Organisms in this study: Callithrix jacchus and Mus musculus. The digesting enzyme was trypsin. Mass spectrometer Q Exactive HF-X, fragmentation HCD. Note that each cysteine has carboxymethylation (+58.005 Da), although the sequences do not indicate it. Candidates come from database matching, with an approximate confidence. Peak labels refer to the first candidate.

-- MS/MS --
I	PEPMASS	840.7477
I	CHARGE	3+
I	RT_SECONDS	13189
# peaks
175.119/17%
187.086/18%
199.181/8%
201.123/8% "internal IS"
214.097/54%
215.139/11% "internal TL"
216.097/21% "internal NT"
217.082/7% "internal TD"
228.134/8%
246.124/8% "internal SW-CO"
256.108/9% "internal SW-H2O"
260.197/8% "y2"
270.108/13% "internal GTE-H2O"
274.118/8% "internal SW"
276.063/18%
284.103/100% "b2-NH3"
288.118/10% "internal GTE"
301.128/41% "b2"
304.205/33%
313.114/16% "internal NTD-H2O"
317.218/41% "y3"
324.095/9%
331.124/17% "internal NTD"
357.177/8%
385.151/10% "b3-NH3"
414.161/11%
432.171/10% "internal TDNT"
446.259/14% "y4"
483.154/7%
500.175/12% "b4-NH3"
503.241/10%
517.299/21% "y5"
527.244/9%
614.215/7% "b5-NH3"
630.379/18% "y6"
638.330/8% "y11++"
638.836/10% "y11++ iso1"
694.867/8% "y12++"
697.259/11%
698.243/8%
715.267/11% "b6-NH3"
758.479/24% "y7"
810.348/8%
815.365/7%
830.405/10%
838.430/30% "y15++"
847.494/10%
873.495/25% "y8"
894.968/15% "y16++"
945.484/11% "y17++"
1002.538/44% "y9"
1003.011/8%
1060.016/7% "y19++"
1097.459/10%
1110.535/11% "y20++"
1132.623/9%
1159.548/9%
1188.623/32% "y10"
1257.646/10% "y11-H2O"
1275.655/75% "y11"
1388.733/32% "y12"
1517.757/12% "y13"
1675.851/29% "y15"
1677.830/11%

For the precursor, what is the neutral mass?
Result 2519.221 Da; calc: (m/z − 1.00728) × 3.

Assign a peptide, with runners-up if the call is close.
WNTDNTLGTEISWEN[Deamidated]KLAEGLK
Estimated confidence: 99%

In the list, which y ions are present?
y2, y3, y4, y5, y6, y7, y8, y9, y10, y11, y12, y13, y15, y16, y17, y19 and y20.